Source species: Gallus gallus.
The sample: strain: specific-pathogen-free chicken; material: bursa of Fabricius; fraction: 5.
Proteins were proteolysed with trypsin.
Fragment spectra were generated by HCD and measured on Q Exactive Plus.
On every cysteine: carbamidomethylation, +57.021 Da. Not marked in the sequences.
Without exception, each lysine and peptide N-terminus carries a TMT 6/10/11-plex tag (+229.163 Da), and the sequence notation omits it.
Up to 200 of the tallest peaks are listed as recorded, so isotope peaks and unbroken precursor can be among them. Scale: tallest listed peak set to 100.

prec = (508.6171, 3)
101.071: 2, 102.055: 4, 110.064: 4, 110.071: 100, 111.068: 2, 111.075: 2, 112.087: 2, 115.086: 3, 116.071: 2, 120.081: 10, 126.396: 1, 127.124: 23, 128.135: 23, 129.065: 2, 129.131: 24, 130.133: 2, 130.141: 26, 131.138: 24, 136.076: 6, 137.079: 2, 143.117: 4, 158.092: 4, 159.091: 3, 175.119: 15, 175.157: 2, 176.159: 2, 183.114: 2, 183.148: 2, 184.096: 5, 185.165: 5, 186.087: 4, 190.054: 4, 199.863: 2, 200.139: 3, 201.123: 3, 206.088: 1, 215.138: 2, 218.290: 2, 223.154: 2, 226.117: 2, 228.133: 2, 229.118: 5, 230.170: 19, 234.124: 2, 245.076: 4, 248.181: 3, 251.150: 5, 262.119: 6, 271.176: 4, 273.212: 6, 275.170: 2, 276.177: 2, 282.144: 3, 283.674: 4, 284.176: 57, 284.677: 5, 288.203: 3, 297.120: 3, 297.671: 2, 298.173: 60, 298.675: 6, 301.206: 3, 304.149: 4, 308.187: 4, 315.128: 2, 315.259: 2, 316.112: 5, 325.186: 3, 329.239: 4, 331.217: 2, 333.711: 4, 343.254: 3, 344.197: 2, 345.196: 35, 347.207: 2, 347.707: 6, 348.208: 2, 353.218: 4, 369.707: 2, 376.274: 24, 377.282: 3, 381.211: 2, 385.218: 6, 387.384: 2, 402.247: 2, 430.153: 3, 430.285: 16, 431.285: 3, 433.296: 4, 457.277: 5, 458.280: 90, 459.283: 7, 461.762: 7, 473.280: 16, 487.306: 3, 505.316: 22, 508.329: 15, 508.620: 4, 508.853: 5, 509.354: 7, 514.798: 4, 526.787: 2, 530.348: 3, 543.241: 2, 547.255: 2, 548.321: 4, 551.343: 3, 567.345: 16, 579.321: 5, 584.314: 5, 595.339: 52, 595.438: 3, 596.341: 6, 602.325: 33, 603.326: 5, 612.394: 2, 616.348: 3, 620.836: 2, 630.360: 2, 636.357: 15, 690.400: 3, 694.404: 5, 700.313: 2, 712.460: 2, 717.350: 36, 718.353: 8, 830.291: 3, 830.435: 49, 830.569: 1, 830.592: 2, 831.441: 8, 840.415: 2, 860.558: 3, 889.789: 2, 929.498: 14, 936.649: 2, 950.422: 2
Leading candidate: DLHVLDEANLR
Probability correct: 0.99
Next best: none
Elemental formula: C63[13C]4H111N18[15N]O21
Theoretical neutral mass: 1522.8306 Da
Mass error: -0.8 ppm
Intensity explained: 69%
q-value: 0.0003
Assigned peaks:
mz,ion
175.12,y1
288.20,y2
402.25,y3
473.28,y4
602.33,y5
717.35,y6
830.44,y7
929.50,y8
345.20,b1
458.28,b2
595.34,b3
298.17,b3++
694.40,b4
347.71,b4++
461.76,b6++
158.09,y1-NH3
271.18,y2-NH3
385.22,y3-NH3
584.31,y5-H2O
430.29,a2
567.35,a3
508.62,parent+++
186.09,int AN
200.14,int NL-CO
201.12,int LD-CO
223.15,int LH-CO
228.13,int NL
229.12,int LD
245.08,int DE
251.15,int LH
297.12,int EAN-H2O
315.13,int EAN
316.11,int DEA
430.15,int DEAN
102.06,immonium E
110.07,immonium H
112.09,immonium R-NH3
230.17,tag ion
127.12,reporter ion
128.14,reporter ion
129.13,reporter ion
130.13,reporter ion
130.14,reporter ion
131.14,reporter ion
111.08,immonium H iso1
298.68,b3++ iso1
348.21,b4++ iso1
431.29,a2 iso1
459.28,b2 iso1
596.34,b3 iso1
603.33,y5 iso1
718.35,y6 iso1
831.44,y7 iso1